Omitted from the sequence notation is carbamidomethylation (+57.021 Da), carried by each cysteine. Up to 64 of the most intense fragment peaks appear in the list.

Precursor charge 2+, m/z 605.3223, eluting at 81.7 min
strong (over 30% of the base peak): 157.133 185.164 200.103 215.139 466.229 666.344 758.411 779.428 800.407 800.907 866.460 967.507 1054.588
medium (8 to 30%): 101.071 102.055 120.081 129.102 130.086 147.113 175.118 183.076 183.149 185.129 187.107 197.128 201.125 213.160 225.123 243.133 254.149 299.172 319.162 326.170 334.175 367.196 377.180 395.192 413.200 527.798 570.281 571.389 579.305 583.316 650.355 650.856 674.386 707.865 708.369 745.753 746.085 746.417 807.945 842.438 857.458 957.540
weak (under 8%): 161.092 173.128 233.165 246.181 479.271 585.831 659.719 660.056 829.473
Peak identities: y1+ +K at 147.113; y3+ +GD at 319.162; y4+ +F at 466.229; y6+ +SL at 666.344; y7+ +I at 779.428; y8+ +S at 866.460; y9+ +T at 967.507; b2+ +EL at 243.133; y1-H2O+ at 129.102; y1-NH3+ at 130.086; b2-H2O+ at 225.123; b3-H2O+ at 326.170; b4-H2O+ at 413.200; a1+ at 102.055; a2+ at 215.139; imm(F) at 120.081
First choice: ELTSISLFGDK
Confidence: firm
Chemical formula: C54H88N12O19
Theoretical neutral mass: 1208.6289 Da
Error: +1.0 ppm
Cleavages seen: 7 of 10
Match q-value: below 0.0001

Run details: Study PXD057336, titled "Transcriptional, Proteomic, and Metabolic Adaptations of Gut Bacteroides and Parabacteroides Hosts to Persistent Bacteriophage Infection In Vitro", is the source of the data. The enzyme used for digestion was trypsin. Which instrument and fragmentation? Orbitrap Exploris 480 and HCD.